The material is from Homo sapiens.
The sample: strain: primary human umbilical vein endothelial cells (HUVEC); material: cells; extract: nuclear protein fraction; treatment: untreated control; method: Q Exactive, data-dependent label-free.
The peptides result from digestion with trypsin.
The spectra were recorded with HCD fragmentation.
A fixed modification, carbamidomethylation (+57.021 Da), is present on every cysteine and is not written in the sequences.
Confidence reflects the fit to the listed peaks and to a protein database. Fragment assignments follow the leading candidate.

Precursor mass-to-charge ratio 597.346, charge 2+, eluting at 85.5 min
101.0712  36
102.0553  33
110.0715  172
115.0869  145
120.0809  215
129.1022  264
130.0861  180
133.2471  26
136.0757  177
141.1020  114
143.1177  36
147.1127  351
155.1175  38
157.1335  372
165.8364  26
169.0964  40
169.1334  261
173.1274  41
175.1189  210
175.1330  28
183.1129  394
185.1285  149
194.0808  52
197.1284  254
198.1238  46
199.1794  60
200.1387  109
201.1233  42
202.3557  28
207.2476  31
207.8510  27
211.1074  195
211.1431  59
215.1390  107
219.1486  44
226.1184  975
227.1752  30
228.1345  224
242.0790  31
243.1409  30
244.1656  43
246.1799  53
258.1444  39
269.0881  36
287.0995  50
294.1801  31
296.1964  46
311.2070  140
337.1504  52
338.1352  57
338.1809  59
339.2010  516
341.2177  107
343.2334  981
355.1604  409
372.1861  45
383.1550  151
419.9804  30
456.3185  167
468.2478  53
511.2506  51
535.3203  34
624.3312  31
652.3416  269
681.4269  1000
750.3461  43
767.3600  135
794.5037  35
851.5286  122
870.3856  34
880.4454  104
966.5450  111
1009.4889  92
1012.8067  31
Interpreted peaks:
y1 +K 147.1127
y2 +V 246.1799
y3 +P 343.2334
y4 +I 456.3185
y6 +PQ 681.4269
y6^2 341.2177
y7 +I 794.5037
y8 +G 851.5286
y9 +N[Deamidated] 966.5450
b2 +LN 228.1345
y1-H2O 129.1022
y1-NH3 130.0861
b2-NH3 211.1074
b4-NH3 383.1550
a2 200.1387
int NN[Deamidated]G 287.0995
int IPQ 339.2010
int PQIPV 535.3203
imm. Q 101.0712
Suggested sequence: LNN[Deamidated]GIPQIPVK (prob. 99%)
PTMs: deamidation on N3 | Formula: C54H92N14O16 | Share of listed intensity explained: 43% | Bond coverage: 8 of 10